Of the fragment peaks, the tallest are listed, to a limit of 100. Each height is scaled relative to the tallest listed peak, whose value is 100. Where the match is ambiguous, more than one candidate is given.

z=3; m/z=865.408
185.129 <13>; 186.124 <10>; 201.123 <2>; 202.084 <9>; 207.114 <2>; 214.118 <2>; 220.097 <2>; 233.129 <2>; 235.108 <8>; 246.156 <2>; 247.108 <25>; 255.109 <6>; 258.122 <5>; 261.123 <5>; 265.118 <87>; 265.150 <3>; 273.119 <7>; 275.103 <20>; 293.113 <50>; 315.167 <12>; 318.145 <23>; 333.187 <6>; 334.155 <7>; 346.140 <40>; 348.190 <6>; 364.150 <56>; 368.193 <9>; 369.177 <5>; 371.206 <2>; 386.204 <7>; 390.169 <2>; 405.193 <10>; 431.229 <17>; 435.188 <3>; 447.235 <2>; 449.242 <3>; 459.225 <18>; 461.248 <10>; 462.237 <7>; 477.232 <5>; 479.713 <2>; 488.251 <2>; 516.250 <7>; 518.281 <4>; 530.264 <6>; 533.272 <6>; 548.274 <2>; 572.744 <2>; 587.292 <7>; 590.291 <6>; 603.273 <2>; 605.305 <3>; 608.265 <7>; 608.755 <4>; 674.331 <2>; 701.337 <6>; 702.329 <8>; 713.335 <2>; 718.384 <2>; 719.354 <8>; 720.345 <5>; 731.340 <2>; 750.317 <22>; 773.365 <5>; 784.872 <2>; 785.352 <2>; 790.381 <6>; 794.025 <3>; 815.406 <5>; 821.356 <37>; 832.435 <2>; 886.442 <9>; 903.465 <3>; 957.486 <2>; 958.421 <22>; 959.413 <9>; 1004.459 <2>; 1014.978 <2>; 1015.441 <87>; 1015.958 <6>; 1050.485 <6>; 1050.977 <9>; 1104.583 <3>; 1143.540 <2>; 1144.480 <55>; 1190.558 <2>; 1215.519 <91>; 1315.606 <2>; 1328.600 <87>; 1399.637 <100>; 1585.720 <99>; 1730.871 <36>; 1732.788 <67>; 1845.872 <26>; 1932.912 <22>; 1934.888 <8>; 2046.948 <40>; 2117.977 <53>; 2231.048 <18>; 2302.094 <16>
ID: EYALANSLFWALAEGHAC(+57.02)EQSAR [0.99]
Mods: carbamidomethylation on C18
Calculated mass: 2593.2020 Da
Share of listed intensity explained: 82%
Cleavages seen: 20 of 22
Peak identities: y13 1399.637, y14 1585.720, y11 1215.519, y12 1328.600, y9 1015.441, a2 265.118, y15 1732.788, b3 364.150, y10 1144.480, y19 2117.977, b2 293.113, y18 2046.948, b3-H2O 346.140, y7 821.356, y16 1845.872, y17 1932.912, y6 750.317, y8 958.421, b2-H2O 275.103, y20 2231.048, b4-H2O 459.225, y21 2302.094, AL internal 185.129, NSL internal 315.167, FWA internal 405.193, y4 461.248, y19-NH3++ 1050.977, NS internal 202.084, YA internal 235.108, ANS internal 273.119, NSLF internal 462.237, FW internal 334.155, y11++ 608.265, LANS internal 386.204, y19-H2O++ 1050.485, YAL internal 348.190, y3 333.187, y5 590.291, b5-H2O 530.264, ANS-H2O internal 255.109, WA internal 258.122, b4 477.232, a4 449.242, b7-H2O 731.340, WAL internal 371.206, y8++ 479.713, y2 246.156, y18-H2O++ 1014.978, SL internal 201.123, b5 548.274, YA-CO internal 207.114, y10++ 572.744

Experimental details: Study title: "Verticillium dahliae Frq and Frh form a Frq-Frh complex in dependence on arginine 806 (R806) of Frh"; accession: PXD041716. The sample was taken from Verticillium dahliae JR2. Sample conditions: strain: JR2; material: mycelium; medium: simulated xylem medium; time: 2 days; extract: GFP pull-down eluate. The protease here was trypsin. Tandem mass spectra were obtained on Q Exactive HF. Fragments with a clear isotope pattern were recalculated as singly charged ions.